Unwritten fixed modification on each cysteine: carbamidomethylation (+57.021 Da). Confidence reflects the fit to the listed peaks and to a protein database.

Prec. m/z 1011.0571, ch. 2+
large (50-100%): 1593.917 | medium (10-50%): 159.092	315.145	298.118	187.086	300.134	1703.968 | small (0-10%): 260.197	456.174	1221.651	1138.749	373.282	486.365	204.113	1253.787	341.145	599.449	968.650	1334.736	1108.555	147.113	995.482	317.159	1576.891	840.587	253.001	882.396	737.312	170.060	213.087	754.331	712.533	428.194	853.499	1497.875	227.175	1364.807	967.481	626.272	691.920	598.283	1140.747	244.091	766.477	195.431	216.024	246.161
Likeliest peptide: [Acetyl]-AWQPDQDGLQQIILLLK
Estimated probability: 99%
Other contenders: none close
Modified residues: acetylation on the N-terminus
Precursor error: +0.2 ppm
Explained intensity: 74%
Neutral mass: 2020.100 Da
Identified fragments:
* 1593.917 = y14
* 159.092 = imm W
* 315.145 = internal WQ
* 300.134 = b2
* 1703.968 = y15-H2O
* 260.197 = y2
* 456.174 = internal PDQD
* 1138.749 = y10
* 373.282 = y3
* 486.365 = y4
* 1253.787 = y11
* 341.145 = internal QPD
* 599.449 = y5
* 968.650 = y8
* 147.113 = y1
* 1576.891 = y14-NH3
* 840.587 = y7
* 213.087 = internal PD
* 712.533 = y6
* 428.194 = b3
* 227.175 = internal II
* 1364.807 = y12-NH3
* 244.091 = internal DQ

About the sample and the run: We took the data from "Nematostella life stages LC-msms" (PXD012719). The analysed material came from Nematostella vectensis. Proteolytic enzyme: trypsin. Acquisition instrument: Q Exactive. Charge deconvolution was applied to those fragments whose charge was readable.